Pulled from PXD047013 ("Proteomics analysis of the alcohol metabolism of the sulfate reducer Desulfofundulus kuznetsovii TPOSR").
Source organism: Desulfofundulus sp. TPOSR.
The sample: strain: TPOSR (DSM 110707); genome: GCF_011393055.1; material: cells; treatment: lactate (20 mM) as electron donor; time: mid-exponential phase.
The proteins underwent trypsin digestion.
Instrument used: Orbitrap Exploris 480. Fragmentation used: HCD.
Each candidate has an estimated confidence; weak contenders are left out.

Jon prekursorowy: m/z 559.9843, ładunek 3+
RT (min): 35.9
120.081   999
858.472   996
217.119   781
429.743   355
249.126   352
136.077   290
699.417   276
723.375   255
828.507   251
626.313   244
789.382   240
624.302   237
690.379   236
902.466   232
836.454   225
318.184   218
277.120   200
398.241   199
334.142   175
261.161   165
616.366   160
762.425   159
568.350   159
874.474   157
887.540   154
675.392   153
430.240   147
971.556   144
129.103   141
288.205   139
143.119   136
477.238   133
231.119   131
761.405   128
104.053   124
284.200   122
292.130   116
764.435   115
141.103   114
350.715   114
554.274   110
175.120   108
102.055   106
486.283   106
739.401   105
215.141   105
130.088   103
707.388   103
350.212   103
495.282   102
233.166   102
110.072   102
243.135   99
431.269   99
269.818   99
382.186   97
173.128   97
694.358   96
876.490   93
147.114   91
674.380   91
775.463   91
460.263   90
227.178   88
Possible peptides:
1) FEGLFLLPAAQTKDK (prob. 99%)
PTMs: none; Formula: C79H124N18O22; Precursor error: +10.3 ppm; Bonds covered: 7 of 14; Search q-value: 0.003; Precursor neutral mass: 1676.931 Da; Stretches of unproven order: F1-E2, F5-L6, P8-A9, A10-D14
Assigned peaks: 102.055 is immonium E, 120.081 is immonium F, 129.103 is y1-H2O, 130.088 is y1-NH3, 147.114 is y1, 249.126 is a2, 277.120 is b2, 318.184 is internal GLF, 334.142 is b3, 429.743 is y8++, 431.269 is internal GLFL, 486.283 is y9++, 616.366 is y11++, 690.379 is y6, 707.388 is b6, 858.472 is y8, 971.556 is y9